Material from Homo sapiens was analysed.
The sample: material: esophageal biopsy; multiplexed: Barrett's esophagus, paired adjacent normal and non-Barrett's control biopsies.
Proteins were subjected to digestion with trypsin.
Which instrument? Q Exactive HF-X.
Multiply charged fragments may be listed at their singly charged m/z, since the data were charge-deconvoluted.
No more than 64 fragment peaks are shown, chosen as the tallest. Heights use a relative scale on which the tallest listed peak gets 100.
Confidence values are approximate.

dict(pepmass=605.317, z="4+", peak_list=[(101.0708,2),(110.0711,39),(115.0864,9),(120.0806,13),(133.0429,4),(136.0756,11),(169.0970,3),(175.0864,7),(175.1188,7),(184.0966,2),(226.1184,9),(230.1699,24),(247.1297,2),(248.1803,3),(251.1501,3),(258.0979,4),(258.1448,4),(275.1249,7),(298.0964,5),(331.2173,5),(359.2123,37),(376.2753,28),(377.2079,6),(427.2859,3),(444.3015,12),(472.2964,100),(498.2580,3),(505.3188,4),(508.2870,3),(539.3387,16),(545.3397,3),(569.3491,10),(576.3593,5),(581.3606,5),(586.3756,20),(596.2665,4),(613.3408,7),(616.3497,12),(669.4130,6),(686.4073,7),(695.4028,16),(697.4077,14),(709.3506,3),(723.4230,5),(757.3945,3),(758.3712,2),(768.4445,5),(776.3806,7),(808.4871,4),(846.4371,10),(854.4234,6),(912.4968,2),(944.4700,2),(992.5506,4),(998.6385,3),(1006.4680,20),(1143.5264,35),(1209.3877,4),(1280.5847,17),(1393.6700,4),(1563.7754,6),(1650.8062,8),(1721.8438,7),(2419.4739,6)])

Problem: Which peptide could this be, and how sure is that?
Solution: [TMT6plex]-ELPQASGLLHHC[Carbamidomethyl]C[Carbamidomethyl]FYK[TMT6plex]
Estimated probability: 0.99
Close rivals: nothing close

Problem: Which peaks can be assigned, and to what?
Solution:
  101.0708 immonium Q
  110.0711 immonium H
  120.0806 immonium F
  133.0429 immonium C(cam)
  136.0756 immonium Y
  226.1184 internal PQ
  230.1699 intact tag
  247.1297 internal HH-CO
  251.1501 internal LH
  258.1448 internal SGL
  275.1249 internal HH
  298.0964 internal HC[Carbamidomethyl]
  331.2173 a1
  359.2123 b1
  376.2753 y1
  444.3015 a2
  472.2964 b2
  539.3387 y2
  569.3491 b3
  669.4130 a4
  686.4073 y3
  697.4077 b4
  768.4445 b5
  846.4371 y4
  912.4968 b7
  1006.4680 y5
  1143.5264 y6
  1280.5847 y7
  1393.6700 y8
  1563.7754 y10
  1650.8062 y11
  1721.8438 y12

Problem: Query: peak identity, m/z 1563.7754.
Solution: m/z 1563.7754 is due to y10, that is, the last 10 residues (GLLHHCCFYK), charge 1+.

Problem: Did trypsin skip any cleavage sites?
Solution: Count: 0.

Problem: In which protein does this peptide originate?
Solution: Amine oxidase [copper-containing] 3 (AOC3, Q16853), residues 187 to 202.